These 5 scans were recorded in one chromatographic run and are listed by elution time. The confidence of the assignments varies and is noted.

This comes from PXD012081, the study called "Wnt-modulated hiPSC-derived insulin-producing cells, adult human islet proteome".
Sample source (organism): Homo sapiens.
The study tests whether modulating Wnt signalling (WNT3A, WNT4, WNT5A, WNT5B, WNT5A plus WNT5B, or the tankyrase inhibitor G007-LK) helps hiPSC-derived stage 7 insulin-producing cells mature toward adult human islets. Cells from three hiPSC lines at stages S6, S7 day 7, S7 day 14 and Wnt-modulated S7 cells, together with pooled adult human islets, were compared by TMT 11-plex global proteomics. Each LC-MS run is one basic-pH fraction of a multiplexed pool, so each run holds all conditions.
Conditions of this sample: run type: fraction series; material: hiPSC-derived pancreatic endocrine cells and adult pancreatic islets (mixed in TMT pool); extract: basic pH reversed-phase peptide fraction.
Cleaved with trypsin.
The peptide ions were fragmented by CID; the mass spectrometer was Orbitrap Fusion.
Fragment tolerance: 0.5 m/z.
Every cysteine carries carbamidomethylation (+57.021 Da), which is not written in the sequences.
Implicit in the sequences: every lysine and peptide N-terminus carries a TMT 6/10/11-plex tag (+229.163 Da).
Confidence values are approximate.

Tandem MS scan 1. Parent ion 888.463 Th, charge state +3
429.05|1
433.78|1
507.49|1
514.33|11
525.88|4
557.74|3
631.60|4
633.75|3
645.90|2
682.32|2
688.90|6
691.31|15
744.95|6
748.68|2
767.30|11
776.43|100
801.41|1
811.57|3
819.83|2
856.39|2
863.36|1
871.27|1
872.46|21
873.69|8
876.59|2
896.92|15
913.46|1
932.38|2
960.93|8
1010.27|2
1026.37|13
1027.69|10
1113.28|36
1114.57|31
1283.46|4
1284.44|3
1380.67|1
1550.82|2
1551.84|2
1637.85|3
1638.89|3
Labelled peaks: no ion series assigned
Best match: none found

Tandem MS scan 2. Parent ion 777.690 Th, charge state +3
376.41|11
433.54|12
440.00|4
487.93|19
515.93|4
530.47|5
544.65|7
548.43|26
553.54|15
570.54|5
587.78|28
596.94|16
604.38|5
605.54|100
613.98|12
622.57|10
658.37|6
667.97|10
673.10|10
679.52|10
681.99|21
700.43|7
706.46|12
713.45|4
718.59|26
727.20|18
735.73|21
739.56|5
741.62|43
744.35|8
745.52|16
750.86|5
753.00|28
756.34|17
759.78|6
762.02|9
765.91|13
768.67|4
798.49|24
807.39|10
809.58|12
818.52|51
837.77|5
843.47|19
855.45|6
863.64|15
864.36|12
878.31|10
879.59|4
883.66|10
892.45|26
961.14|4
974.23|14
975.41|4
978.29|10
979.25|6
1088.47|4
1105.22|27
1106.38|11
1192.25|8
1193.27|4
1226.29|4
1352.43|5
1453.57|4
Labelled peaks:
376.41 → y1 +K
433.54 → y2 +G
548.43 → y3 +N(+0.98)
605.54 → y4 +G
718.59 → y5 +L
878.31 → y6 +C
440.00 → y6++
570.54 → y8++ +CT
613.98 → y9++ +S
679.52 → y10++ +M
837.77 → y13++ +GQM
658.37 → b4
843.47 → b6 +GQ
487.93 → b7++ +M
553.54 → b8++ +M
596.94 → b9++ +S
1453.57 → b11 +CT
727.20 → b11++
807.39 → b12++ +C
864.36 → b13++ +L
892.45 → b14++ +G
530.47 → y3-H2O
700.43 → y5-H2O
1088.47 → b8-NH3
667.97 → b10-H2O++
798.49 → b12-H2O++
883.66 → b14-H2O++
Best match: QGENGQMMSCTCLGN(+0.98)GK [very high]
Modifications: deamidation on N15
Elemental formula: C86[13C]8H157N25[15N]2O33S4
Calculated mass: 2330.0529 Da

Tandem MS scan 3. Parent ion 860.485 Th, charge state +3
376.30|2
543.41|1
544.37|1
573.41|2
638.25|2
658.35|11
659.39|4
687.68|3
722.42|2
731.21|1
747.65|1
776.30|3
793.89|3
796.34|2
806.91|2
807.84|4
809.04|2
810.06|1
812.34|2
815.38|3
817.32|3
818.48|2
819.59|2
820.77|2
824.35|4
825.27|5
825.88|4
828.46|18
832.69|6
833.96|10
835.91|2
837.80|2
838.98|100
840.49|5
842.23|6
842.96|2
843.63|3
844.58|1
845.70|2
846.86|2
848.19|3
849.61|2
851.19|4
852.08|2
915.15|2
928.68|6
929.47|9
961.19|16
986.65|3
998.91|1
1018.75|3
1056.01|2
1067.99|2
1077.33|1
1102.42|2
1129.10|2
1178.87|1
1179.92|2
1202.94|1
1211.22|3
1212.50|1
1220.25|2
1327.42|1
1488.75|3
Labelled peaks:
376.30 → y1 +K
848.19 → y11++
961.19 → y13++ +PE
1018.75 → y14++ +D
658.35 → b4
838.98 → y11-H2O++
659.39 → b4 isotope
Best match: TLVDPENM(+15.99)LATANKTEK picked at isotope +1 [very high]
Modifications: oxidation on M8
Elemental formula: C103[13C]12H195N24[15N]3O36S
Calculated mass: 2577.4292 Da

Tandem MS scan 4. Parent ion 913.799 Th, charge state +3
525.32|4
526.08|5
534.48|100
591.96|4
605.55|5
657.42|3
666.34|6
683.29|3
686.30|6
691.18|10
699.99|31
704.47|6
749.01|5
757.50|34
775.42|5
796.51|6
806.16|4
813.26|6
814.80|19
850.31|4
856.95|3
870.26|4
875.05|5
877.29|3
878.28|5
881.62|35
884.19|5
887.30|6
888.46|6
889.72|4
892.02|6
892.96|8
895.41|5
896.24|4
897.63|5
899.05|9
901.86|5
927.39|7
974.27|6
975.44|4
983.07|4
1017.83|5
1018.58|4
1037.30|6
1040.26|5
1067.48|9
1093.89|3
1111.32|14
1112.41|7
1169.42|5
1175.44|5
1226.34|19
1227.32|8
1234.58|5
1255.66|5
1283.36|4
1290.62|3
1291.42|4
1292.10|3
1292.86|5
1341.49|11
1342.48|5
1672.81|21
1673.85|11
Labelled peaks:
1067.48 → y7
534.48 → y7++
699.99 → y10++ +SED
757.50 → y11++ +D
814.80 → y12++ +N(+0.98)
850.31 → y13++ +A
1093.89 → y18++
1175.44 → y19++ +Y
666.34 → b3 +CYL
813.26 → b4 +F
870.26 → b5 +G
927.39 → b6 +G
1111.32 → b8 +LA
1226.34 → b9 +N(+0.98)
1341.49 → b10 +D
1672.81 → b13 +SED
1234.58 → b18++
691.18 → y10-H2O++ or y10-NH3++
1112.41 → b8 isotope
1227.32 → b9 isotope
1342.48 → b10 isotope
1673.85 → b13 isotope
Best match: CYLFGGLAN(+0.98)DSEDPKNNIPR [very high]
Modifications: deamidation on N9
Elemental formula: C114[13C]8H189N29[15N]2O38S
Calculated mass: 2738.3740 Da

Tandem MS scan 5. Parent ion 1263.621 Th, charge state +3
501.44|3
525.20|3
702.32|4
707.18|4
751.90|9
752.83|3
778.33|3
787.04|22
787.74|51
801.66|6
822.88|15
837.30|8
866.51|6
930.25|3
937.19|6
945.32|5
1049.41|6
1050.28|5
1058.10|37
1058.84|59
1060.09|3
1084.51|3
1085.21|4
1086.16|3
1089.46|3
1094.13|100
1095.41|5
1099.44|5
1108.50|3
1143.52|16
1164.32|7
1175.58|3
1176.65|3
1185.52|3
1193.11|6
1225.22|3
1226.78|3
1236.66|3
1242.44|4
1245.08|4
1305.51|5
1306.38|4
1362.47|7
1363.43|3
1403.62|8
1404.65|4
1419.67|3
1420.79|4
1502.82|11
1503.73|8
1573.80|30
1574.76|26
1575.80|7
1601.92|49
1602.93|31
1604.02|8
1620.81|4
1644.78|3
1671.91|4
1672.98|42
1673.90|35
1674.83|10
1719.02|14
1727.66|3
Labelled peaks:
1419.67 → y14
1573.80 → y16 +PG
787.74 → y16++
1644.78 → y17 +A
822.88 → y17++
866.51 → y18++ +S
1058.84 → y22++
1094.13 → y23++ +A
1143.52 → y24++ +V
1193.11 → y25++ +V
501.44 → b3 +LAS
1403.62 → b13
1502.82 → b14 +V
751.90 → b14++
1601.92 → b15 +V
1672.98 → b16 +A
1420.79 → y30-H2O++
1404.65 → b13 isotope
1503.73 → b14 isotope
1574.76 → y16 isotope
1602.93 → b15 isotope
1673.90 → b16 isotope
Best match: LASPSGSTSSGLEVVAPEGTSAPGGGPGTLDDSATICR picked at isotope +1 [low]